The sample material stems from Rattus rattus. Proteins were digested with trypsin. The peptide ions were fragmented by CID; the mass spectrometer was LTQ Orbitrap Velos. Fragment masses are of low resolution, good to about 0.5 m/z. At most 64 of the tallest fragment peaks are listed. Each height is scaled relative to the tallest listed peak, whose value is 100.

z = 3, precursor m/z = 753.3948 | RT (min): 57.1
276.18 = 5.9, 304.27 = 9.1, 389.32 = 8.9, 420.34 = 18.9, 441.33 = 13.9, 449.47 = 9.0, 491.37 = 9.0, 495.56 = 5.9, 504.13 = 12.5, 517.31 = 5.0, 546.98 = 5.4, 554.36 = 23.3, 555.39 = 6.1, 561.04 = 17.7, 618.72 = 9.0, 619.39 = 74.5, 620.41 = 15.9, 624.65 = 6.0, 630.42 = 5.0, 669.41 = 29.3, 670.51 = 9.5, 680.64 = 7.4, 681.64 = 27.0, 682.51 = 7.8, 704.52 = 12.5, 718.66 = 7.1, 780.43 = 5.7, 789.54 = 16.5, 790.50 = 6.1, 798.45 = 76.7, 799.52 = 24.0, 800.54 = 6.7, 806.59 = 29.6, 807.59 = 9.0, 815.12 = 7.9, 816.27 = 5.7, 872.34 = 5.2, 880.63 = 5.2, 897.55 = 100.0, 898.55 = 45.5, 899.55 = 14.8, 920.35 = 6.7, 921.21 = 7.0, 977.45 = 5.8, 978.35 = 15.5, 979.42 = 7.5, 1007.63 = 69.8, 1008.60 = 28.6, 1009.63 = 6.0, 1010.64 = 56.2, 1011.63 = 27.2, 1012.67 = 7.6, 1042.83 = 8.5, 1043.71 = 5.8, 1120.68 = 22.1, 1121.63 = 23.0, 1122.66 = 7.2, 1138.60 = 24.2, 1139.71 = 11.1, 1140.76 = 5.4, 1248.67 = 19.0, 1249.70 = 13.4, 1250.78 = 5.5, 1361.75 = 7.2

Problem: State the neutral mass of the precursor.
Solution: 2257.163 Da, where the mass equals 3 times (m/z − 1.00728).

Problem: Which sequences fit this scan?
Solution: [+304.2054]-DAQIGW[+31.9898]IQIVEDLHER - 0.90

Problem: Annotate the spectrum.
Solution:
m/z 304.27: y2
m/z 441.33: y3
m/z 554.36: y4
m/z 669.41: y5
m/z 798.45: y6
m/z 897.55: y7
m/z 449.47: y7++
m/z 1010.64: y8
m/z 1138.60: y9
m/z 920.35: y15++
m/z 420.34: b1
m/z 491.37: b2
m/z 619.39: b3
m/z 789.54: b5
m/z 1007.63: b6
m/z 1120.68: b7
m/z 1248.67: b8
m/z 1361.75: b9
m/z 681.64: b9++
m/z 978.35: b14++
m/z 1042.83: b15++
m/z 780.43: y6-H2O
m/z 1121.63: y9-NH3
m/z 704.52: a4
m/z 561.04: y9-H2O++ or b7++
m/z 555.39: y4 iso1
m/z 620.41: b3 iso1
m/z 670.51: y5 iso1
m/z 790.50: b5 iso1
m/z 799.52: y6 iso1
m/z 898.55: y7 iso1
m/z 1008.60: b6 iso1
m/z 1011.63: y8 iso1
m/z 1122.66: y9-NH3 iso1
m/z 1139.71: y9 iso1
m/z 1249.70: b8 iso1

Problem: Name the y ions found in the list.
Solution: y2, y3, y4, y5, y6, y7, y8, y9 and y15.